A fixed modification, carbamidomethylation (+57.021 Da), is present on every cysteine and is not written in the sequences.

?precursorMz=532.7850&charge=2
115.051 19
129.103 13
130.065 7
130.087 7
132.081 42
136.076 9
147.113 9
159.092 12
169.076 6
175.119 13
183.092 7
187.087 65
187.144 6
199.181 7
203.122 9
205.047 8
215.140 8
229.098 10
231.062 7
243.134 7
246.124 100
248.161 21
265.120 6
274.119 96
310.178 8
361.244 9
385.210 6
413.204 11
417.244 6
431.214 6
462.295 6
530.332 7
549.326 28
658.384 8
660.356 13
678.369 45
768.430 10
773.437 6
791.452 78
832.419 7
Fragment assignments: 147.113 [y1 +K]; 248.161 [y2 +T]; 361.244 [y3 +L]; 462.295 [y4 +T]; 549.326 [y5 +S]; 678.369 [y6 +E]; 791.452 [y7 +I]; 274.119 [b2 +SW]; 129.103 [y1-H2O]; 130.087 [y1-NH3]; 660.356 [y6-H2O]; 773.437 [y7-H2O]; 246.124 [a2]; 187.144 [TL-CO internal]; 215.140 [TL internal]; 243.134 [IE internal]; 431.214 [IEST internal]; 159.092 [Imm-W]
Best hit: SWIESTLTK, 99%
PTMs: none
Molecular formula: C48H77N11O16
Error: +0.4 ppm
Protein: Transient receptor potential cation channel subfamily M member 7 (TRPM7, Q96QT4)
Protein positions: 5-13
Measured neutral mass: 1063.555 Da

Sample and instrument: Species sampled: Homo sapiens. The peptides result from digestion with trypsin. Note that fragmentation was by HCD.